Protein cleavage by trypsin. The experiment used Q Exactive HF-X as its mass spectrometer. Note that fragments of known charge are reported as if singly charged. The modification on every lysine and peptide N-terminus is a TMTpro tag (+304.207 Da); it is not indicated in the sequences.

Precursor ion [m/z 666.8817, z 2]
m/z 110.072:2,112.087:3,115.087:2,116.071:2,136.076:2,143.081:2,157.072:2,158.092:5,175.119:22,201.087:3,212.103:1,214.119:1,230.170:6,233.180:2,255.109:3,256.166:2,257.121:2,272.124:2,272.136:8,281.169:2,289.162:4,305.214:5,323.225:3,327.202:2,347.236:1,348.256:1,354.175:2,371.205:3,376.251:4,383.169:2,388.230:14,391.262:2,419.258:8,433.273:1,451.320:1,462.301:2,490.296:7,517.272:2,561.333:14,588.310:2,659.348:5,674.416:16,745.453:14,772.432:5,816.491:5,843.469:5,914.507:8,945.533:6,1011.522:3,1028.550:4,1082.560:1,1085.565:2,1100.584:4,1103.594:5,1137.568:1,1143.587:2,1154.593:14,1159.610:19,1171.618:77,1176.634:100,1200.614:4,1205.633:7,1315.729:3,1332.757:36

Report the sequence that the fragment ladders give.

Neutral precursor mass: 1331.749 Da, from m/z 666.8817 at charge 2+.

y series (read from the C-terminus; start 19.018, water plus a proton):
y1 175.119: +156.101 = R
y2 289.162: +114.043 = N
y3 388.230: +99.068 = V
y4 517.272: +129.042 = E
y5 588.310: +71.038 = A
y6 659.348: +71.038 = A
y7 772.432: +113.084 = L/I
y8 843.469: +71.037 = A
y9 914.507: +71.038 = A
Intact peptide (MH+) less the final y ion: 418.25 = N with the terminal +304.21

b series, read from the N-terminus, beginning at a proton (1.007):
b1 419.258: +418.251 = N with the terminal +304.21
b2 490.296: +71.038 = A
b3 561.333: +71.037 = A
b4 674.416: +113.083 = L/I
b5 745.453: +71.037 = A
b6 816.491: +71.038 = A
b7 945.533: +129.042 = E
(MH+ - H2O) less the final b ion: 369.21 = a stretch of undetermined residues

Peptide match NAALAAEVNR; calc. mass 1331.748 Da. Note that the steps do not separate L from I.

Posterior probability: 99%
Assigned peaks: 112.09 -> immonium R-NH3, 158.09 -> y1-NH3+, 175.12 -> y1+, 256.17 -> int AAL, 272.12 -> int AAE, 272.14 -> y2-NH3+, 289.16 -> y2+, 305.21 -> cleaved tag, 327.20 -> int AALA, 371.21 -> y3-NH3+, 388.23 -> y3+, 391.26 -> a1+, 419.26 -> b1+, 462.30 -> a2+, 490.30 -> b2+, 517.27 -> y4+, 561.33 -> b3+, 588.31 -> y5+, 659.35 -> y6+, 674.42 -> b4+, 745.45 -> b5+, 772.43 -> y7+, 816.49 -> b6+, 843.47 -> y8+, 914.51 -> y9+, 945.53 -> b7+, 1332.76 -> p+